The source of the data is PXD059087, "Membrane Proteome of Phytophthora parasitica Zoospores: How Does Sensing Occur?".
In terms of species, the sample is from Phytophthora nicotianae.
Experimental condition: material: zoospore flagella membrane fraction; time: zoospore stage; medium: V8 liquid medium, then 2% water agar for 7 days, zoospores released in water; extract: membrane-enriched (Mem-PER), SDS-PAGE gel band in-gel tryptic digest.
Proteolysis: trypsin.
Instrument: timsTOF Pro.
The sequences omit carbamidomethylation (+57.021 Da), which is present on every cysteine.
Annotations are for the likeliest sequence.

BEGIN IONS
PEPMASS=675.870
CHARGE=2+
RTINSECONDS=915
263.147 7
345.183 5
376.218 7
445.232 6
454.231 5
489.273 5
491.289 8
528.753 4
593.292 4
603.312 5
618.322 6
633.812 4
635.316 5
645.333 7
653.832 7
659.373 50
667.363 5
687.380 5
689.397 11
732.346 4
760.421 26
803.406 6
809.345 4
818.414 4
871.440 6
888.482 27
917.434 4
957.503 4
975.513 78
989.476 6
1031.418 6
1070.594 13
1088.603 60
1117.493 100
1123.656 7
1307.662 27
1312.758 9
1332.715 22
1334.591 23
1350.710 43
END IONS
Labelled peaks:
491.289  y5
659.373  y7
760.421  y8
888.482  y9
957.503  y10-18
975.513  y10
1070.594  y11-18
1088.603  y11
Candidates, best first:
#1 VYISQTPAGTSVK (almost certain)
PTMs: none | Formula: C60H99N15O20 | Calculated monoisotopic mass: 1349.7191 Da | Residues the ladder does not order: V1-Y2, P7-A8, G9-K13